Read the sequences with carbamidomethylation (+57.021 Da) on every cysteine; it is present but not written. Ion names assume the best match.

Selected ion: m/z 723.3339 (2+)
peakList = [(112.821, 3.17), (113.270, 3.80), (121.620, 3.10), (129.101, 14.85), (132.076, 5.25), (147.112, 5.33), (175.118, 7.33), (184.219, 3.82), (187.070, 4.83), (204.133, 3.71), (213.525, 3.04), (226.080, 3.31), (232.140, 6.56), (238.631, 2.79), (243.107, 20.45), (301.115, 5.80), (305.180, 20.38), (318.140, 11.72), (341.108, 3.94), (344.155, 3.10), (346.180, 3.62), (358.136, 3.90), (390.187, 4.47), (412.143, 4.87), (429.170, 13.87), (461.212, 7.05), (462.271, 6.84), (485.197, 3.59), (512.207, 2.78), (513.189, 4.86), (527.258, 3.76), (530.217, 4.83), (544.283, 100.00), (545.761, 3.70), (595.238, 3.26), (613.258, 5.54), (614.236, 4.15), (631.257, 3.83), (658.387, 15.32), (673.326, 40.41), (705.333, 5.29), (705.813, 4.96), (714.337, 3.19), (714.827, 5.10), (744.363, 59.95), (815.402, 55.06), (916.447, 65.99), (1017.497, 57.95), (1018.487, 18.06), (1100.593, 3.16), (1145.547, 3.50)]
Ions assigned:
y1 +R	175.118
y2 +G	232.140
y3 +N	346.180
y5 +PT	544.283
y6 +E	673.326
y7 +A	744.363
y8 +A	815.402
y9 +T	916.447
y10 +T	1017.497
y11 +Q	1145.547
b2 +AD	187.070
b3 +N	301.115
b4 +Q	429.170
b5 +T	530.217
b6 +T	631.257
y5-NH3	527.258
b4-NH3	412.143
b5-H2O	512.207
b5-NH3	513.189
b6-H2O	613.258
b6-NH3	614.236
prec-H2O 2+	714.337
prec-NH3 2+	714.827
int(NQ)	243.107
int(NQT)	344.155
int(DNQ)	358.136
Ranking:
- ADNQTTAAEPTNGR - 0.99
Monoisotopic mass: 1444.6542 Da
Precursor error: -0.7 ppm
Observed mass: 1444.653 Da
Stretches of unproven order: A1-D2, P10-T11

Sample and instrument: The peptides result from digestion with trypsin.